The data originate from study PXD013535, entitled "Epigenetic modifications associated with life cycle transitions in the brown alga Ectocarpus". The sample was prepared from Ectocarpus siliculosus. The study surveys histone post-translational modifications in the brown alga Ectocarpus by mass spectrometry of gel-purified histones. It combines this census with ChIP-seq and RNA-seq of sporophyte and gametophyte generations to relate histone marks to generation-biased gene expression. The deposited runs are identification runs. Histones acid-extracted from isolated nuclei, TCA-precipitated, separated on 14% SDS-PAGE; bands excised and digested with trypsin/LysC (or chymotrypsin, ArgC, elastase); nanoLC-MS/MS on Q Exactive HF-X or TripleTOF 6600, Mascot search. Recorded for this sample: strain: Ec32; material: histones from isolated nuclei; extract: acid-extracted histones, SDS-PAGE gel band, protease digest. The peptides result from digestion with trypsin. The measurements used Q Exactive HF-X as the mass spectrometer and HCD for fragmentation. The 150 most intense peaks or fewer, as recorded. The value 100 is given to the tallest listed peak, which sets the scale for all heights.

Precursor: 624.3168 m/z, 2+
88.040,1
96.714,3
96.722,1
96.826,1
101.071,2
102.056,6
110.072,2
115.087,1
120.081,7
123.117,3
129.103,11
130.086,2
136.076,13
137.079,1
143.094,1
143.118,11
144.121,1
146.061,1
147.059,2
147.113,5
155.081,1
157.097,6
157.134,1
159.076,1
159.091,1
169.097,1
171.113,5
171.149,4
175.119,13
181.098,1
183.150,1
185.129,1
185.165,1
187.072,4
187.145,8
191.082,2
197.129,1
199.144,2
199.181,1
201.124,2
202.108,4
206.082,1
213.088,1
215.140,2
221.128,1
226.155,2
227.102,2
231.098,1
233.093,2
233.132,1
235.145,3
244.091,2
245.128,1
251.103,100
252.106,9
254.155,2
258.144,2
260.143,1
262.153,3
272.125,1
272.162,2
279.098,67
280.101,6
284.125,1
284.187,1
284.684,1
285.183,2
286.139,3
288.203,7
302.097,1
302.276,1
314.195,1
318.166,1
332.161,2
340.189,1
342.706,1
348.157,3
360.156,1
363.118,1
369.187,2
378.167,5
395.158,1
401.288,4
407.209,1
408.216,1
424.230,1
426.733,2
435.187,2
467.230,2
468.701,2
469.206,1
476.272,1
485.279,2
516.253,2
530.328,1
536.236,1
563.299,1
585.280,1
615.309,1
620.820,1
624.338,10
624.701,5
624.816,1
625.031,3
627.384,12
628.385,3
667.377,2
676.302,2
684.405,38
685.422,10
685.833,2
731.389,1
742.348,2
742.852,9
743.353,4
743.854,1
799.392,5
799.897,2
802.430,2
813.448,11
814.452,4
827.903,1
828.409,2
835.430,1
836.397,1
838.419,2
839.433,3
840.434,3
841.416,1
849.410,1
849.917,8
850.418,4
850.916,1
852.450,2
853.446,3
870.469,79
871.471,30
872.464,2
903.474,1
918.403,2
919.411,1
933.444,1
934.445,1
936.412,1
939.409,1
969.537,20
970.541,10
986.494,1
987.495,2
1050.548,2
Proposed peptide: DYVGEGPEILR
Probability correct: 99%
Molecular formula: C55H86N14O19
Error: -0.3 ppm
Intensity explained: 66%
Bond coverage: 9 of 10
Protein match: Ribulose bisphosphate carboxylase large chain (rbcL, D1J7D6)
Protein positions: 439-449
Observed mass: 1246.619 Da
Labelled peaks: a1 (88.040), immonium E (102.056), internal-VG-CO (129.103), immonium Y (136.076), immonium Y M+1 (137.079), internal-GP (155.081), internal-VG (157.097), internal-GE-CO (159.076), y1 (175.119), internal-GE (187.072), internal-PE (227.102), internal-GEG (244.091), a2 (251.103), a2 M+1 (252.106), b2 (279.098), b2 M+1 (280.101), internal-EGP (284.125), internal-VGE (286.139), y2 (288.203), y5++ (314.195), internal-PEI (340.189), y6++ (342.706), b3-H2O (360.156), b3 (378.167), y3 (401.288), y8-H2O++ (426.733), b4 (435.187), y9-H2O++ (476.272), y4 (530.328), parent-H2O++ (615.309), y5 (627.384), y5 M+1 (628.385), y6-NH3 (667.377), y6 (684.405), y7 (813.448), y7 M+1 (814.452), y8-NH3 (853.446), y8 (870.469), y8 M+1 (871.471), y9 (969.537), y9 M+1 (970.541)